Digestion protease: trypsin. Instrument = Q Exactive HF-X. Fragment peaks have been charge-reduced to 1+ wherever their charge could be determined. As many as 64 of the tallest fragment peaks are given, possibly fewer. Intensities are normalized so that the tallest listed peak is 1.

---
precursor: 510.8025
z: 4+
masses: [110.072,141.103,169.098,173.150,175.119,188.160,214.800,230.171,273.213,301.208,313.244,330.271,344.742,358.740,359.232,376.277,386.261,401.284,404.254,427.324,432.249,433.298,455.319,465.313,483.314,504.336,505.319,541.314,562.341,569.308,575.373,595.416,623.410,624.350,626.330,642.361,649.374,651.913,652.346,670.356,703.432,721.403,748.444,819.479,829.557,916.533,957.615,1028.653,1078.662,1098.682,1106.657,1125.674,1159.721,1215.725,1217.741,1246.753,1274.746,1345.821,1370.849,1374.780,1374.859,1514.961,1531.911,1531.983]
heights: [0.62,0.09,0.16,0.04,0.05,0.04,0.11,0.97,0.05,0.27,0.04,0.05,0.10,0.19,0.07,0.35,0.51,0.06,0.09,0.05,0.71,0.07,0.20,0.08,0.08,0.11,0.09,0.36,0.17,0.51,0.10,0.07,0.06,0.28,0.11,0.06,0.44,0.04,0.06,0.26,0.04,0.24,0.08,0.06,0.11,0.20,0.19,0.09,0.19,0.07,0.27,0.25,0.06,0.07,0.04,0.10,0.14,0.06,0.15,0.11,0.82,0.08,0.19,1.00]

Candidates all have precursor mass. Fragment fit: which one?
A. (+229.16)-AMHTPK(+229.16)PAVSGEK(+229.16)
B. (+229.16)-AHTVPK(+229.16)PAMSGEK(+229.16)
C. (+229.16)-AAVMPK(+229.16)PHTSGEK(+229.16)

Candidate A, (+229.16)-AMHTPK(+229.16)PAVSGEK(+229.16). The matched b and y ions number 12 for A, 5 for B and 5 for C.

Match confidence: 0.99
Fragment annotation:
376.277: y1
505.319: y2
562.341: y3
649.374: y4
748.444: y5
819.479: y6
916.533: y7
1370.849: y9
301.208: b1
432.249: b2
569.308: b3
670.356: b4
652.346: b4-H2O
1106.657: b6-H2O
1274.746: b8-H2O
273.213: a1
404.254: a2
541.314: a3
642.361: a4
141.103: PA-CO internal
169.098: PA internal
427.324: PK(+229.16)-CO internal
455.319: PK(+229.16) internal
623.410: PK(+229.16)PA internal
110.072: Imm-H
230.171: cleaved tag